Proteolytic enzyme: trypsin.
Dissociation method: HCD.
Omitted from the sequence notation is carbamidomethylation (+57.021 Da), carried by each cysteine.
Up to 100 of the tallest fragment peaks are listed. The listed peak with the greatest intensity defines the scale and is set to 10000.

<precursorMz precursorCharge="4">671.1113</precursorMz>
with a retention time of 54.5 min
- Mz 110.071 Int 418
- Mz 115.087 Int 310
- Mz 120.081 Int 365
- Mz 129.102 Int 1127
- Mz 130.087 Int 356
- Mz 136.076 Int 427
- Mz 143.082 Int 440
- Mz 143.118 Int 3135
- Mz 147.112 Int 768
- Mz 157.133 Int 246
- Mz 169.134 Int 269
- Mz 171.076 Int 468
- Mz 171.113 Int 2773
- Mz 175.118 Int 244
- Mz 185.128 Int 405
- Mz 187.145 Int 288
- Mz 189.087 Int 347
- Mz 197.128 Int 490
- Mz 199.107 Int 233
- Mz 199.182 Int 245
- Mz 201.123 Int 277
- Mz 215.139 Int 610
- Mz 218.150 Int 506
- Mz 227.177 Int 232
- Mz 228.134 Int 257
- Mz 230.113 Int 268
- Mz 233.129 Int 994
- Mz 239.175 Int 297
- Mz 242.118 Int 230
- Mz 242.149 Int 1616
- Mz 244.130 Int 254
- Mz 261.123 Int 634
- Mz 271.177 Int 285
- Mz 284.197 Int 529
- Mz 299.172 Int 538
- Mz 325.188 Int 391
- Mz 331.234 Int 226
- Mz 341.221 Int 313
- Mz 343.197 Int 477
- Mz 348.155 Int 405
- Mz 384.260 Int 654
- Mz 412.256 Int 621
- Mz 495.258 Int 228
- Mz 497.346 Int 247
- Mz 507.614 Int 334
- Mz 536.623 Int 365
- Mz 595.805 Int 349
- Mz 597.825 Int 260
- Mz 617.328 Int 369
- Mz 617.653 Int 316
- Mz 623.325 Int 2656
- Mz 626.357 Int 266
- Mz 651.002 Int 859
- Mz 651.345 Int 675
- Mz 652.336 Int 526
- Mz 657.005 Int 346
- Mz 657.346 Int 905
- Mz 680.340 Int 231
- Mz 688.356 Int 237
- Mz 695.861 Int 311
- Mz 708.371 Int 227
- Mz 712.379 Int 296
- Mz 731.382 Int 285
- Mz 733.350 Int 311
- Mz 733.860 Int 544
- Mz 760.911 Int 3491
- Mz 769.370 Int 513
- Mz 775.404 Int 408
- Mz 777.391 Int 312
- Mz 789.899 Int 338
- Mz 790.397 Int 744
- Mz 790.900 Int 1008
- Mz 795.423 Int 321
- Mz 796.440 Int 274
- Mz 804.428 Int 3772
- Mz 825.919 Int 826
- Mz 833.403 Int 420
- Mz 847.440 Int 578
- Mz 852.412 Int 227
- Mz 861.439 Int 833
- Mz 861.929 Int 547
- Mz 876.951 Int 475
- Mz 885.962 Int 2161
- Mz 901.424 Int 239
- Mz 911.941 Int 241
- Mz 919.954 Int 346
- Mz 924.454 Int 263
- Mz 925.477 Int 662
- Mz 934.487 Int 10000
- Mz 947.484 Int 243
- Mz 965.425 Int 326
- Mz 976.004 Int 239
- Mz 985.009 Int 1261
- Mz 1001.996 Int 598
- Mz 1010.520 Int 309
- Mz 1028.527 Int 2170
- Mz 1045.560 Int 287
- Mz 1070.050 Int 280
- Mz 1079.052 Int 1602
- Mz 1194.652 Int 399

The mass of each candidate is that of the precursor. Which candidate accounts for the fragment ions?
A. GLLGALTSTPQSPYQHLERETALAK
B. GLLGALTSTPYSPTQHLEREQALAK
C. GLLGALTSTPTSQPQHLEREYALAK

B, that is, GLLGALTSTPYSPTQHLEREQALAK. Ion matches (b and y): 15 for A, 21 for B and 15 for C.

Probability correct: 99%
Marked peaks:
934.487 → y16(2+)
804.428 → y14(2+)
760.911 → y13(2+)
143.118 → a2
171.113 → b2
623.325 → y16(3+)
1028.527 → y18(2+)
885.962 → y15(2+)
242.149 → internal LGA
1079.052 → y19(2+)
985.009 → y17(2+)
129.102 → y1-H2O
233.129 → internal PY-CO
147.112 → y1
925.477 → b18-NH3(2+)
384.260 → y4-H2O
261.123 → internal PY
412.256 → b5
215.139 → internal LT
284.197 → b3
218.150 → y2
197.128 → internal LT-H2O
343.197 → internal GALT
876.951 → y15-H2O(2+)
171.076 → internal TS-H2O
136.076 → Y immonium
110.071 → H immonium
348.155 → internal PYS
185.128 → internal AL
1194.652 → y10
536.623 → y14(3+)
130.087 → y1-NH3
189.087 → internal TS
657.005 → y17(3+)
507.614 → y13(3+)
795.423 → y14-H2O(2+)
341.221 → b4
712.379 → y12(2+)
187.145 → internal LT-CO
1070.050 → y19-H2O(2+)
201.123 → y2-NH3
230.113 → internal TQ
597.825 → y10(2+)
157.133 → internal AL-CO
199.182 → internal LL-CO
976.004 → y17-H2O(2+)
199.107 → internal TP
227.177 → internal LL
331.234 → y3